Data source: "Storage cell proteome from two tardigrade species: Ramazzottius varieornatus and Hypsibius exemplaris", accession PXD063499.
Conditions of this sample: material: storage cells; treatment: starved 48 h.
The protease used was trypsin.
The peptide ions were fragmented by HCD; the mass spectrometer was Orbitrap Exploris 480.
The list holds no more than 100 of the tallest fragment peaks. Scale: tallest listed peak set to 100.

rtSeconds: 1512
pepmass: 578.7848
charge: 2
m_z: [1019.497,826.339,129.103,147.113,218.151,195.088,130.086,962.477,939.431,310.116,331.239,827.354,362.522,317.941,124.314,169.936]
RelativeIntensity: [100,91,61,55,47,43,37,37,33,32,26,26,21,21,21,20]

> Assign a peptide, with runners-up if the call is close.
HGDLSNSDLAK - 0.99

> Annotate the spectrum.
y10 1019.497 | b8 826.339 | y1-H2O 129.103 | y1 147.113 | y2 218.151 | b2 195.088 | y1-NH3 130.086 | y9 962.477 | b9 939.431 | b3 310.116 | y3 331.239

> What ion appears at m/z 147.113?
At m/z 147.113 the ion is y1, which denotes the last residue (K), charge 1+.

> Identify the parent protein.
Uncharacterized protein (BV898_14744, A0A9X6NAV9, Hypsibius exemplaris), residues 119 to 129.